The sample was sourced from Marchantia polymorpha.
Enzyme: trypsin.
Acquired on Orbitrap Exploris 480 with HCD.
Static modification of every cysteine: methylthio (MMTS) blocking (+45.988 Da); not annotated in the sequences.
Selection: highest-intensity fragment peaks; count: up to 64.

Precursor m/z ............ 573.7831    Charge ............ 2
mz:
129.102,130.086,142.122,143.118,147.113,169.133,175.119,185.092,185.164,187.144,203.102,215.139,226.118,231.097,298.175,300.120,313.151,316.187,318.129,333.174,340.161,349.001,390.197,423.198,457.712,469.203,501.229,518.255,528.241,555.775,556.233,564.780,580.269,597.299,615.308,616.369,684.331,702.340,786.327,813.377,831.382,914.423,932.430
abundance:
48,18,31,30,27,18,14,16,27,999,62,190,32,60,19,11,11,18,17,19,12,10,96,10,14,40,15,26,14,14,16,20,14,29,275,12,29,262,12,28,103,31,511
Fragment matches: y1-H2O+ (129.102), y1-NH3+ (130.086), y1+ (147.113), int(SP) (185.092), a2+ (187.144), int(TE-CO) (203.102), b2+ (215.139), int(PQ) (226.118), int(TE) (231.097), b3-H2O+ (298.175), int(TES-H2O) (300.120), int(SPQ) (313.151), b3+ (316.187), int(TES) (318.129), y3+ (333.174), int(PQGG) (340.161), y4+ (390.197), y9-H2O++ (457.712), int(PQGGE) (469.203), y5-NH3+ (501.229), y5+ (518.255), precursor-H2O++ (564.780), y6-H2O+ (597.299), y6+ (615.308), y7-H2O+ (684.331), y7+ (702.340), y8-H2O+ (813.377), y8+ (831.382), y9-H2O+ (914.423), y9+ (932.430)
Likeliest peptide: TITESPQGGEK
P(correct): 0.99
Mods: none; Backbone bonds with an ion: 8 of 10; Termini: one end was not made by the enzyme